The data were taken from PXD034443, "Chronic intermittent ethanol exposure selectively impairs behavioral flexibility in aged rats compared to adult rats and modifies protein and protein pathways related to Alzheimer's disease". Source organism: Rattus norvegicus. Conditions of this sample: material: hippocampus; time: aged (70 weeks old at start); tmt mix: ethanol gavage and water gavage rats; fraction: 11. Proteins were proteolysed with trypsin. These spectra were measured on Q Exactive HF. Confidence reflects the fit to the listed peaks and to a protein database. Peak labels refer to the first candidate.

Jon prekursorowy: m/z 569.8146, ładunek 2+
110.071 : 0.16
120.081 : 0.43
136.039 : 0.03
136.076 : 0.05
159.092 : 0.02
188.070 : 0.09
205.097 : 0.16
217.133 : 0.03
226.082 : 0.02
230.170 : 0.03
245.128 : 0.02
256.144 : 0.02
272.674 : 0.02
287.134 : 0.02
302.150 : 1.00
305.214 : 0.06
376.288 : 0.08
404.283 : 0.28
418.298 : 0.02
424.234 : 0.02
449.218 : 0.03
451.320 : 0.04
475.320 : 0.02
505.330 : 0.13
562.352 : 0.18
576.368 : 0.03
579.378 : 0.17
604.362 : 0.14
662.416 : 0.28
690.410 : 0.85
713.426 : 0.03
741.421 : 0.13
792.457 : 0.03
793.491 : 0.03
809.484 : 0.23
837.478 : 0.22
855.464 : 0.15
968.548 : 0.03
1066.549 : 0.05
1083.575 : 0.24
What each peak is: immonium F 120.081 | immonium W 159.092 | y1+ 205.097 | internal FP-CO 217.133 | internal FP 245.128 | internal TGQ 287.134 | y2+ 302.150 | cleaved tag 305.214 | a1+ 376.288 | b1+ 404.283 | y3+ 449.218 | b2+ 505.330 | b3+ 562.352 | a4+ 662.416 | b4+ 690.410 | a5+ 809.484 | b5+ 837.478
Top candidate: [TMTpro]-VTGQFPW (prob. 0.99)
PTMs: a TMTpro tag on the N-terminus; Formula: C49[13C]7H80N10[15N]2O13; Precursor error: +0.3 ppm; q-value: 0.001; Organism: Rattus norvegicus; Precursor neutral mass: 1137.615 Da; Peptide ends: one end was not made by the enzyme; Order not fixed by the main ion series: none